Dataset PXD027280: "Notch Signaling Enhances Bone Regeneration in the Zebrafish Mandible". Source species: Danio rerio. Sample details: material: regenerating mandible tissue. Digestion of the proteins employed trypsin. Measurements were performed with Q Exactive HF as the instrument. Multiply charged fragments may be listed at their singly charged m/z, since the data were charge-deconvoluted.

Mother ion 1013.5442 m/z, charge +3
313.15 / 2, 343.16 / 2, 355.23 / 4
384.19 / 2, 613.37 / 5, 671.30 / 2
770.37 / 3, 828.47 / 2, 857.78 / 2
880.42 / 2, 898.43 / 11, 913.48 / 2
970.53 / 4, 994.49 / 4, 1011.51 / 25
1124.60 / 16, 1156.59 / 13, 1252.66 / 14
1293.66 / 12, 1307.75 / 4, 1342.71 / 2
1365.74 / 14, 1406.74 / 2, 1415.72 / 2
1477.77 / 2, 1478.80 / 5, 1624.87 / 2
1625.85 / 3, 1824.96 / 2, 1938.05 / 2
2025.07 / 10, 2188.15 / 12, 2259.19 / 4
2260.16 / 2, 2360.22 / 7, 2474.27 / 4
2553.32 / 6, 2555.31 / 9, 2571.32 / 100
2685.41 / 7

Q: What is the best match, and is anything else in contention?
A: LQLLPNTAYSISLFALHGEAASQPLIDR
How sure: 0.99

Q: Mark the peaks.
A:
y5 613.37
y7 828.47
y9 970.53
y11 1156.59
y12 1293.66
y13 1406.74
y14 1477.77
y15 1624.87
y17 1824.96
y18 1938.05
y19 2025.07
y20 2188.15
y21 2259.19
y22 2360.22
y23 2474.27
y24 2571.32
y25++ 1342.71
b3 355.23
y24-H2O 2553.32
int. PNT 313.15
int. PNTA 384.19

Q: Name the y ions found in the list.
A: y5, y7, y9, y11, y12, y13, y14, y15, y17, y18, y19, y20, y21, y22, y23, y24 and y25.